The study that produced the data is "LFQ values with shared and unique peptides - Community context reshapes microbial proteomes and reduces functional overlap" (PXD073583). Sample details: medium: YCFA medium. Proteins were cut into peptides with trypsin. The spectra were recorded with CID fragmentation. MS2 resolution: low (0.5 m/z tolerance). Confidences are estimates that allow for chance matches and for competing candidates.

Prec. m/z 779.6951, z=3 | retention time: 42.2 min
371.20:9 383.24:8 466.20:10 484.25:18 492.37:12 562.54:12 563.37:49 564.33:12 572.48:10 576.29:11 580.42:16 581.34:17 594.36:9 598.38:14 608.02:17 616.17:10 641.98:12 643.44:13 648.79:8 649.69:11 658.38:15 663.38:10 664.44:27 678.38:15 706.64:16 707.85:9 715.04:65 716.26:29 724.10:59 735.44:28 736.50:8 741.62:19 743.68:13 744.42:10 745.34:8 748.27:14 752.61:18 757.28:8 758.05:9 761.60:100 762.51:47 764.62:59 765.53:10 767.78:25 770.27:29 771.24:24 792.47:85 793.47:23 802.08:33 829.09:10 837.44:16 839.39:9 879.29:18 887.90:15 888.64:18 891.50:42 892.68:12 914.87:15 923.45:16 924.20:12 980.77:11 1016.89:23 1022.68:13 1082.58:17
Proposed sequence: SAVNRDPGM[Oxidation]AQATMVGATADAMR
Confidence: highly likely
Modified residues: oxidation on M9
Molecular formula: C92H157N31O34S3
Calculated monoisotopic mass: 2336.0671 Da
Precursor error: -1.6 ppm
Share of listed intensity explained: 48%
Bonds covered: 10 of 22
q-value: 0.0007
Order not shown by the fragments: S1-D6, P7-Q11, D20-R23
Peak identities: y(4) (492.37), y(11)++ (562.54), y(5) (563.37), y(5) isotope (564.33), b(11)++ (572.48), b(12)++ (608.02), b(6) (643.44), b(13)++ (658.38), y(6) (664.44), b(14)-H2O++ (715.04), b(14)++ (724.10), y(7) (735.44), y(7) isotope (736.50), b(15)-H2O++ (764.62), y(8) (792.47), y(8) isotope (793.47), b(16)++ (802.08), b(17)++ (837.44), b(18)++ (887.90), y(9) (891.50), y(9) isotope (892.68), b(19)++ (923.45), y(10) (1022.68)